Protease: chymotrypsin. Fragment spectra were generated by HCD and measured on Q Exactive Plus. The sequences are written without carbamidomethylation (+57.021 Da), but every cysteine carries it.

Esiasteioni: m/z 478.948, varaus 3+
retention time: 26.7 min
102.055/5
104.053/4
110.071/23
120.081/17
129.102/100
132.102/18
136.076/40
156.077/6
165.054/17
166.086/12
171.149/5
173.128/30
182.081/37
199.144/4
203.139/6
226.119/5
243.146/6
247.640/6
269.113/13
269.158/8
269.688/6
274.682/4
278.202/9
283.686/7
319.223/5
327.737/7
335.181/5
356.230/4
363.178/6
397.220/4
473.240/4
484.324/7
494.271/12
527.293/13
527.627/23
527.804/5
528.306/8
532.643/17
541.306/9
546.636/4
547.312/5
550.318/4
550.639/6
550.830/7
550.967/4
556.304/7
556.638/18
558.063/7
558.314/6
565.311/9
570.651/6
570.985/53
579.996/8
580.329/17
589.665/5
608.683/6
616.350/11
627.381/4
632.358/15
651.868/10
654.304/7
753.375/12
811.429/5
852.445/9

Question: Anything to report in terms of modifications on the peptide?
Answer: None.

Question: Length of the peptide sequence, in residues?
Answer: The peptide has 13 residues.

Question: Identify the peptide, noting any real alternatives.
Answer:
  KINKVVVKAGESY 98%

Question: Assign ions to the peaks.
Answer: y(1) = 182.081, y(2) = 269.113, y(6) = 654.304, y(7) = 753.375, y(8) = 852.445, b(3) = 356.230, b(4) = 484.324, b(12)^2+ = 627.381, b(5)-NH3^2+ = 283.686, imm. E = 102.055, imm. Y = 136.076

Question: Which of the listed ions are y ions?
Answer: y1, y2, y6, y7 and y8.

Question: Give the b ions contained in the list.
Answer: b3, b4 and b12.

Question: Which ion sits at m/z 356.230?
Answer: You are looking at b(3) at m/z 356.230, which corresponds to the first 3 residues (KIN), charge 1+.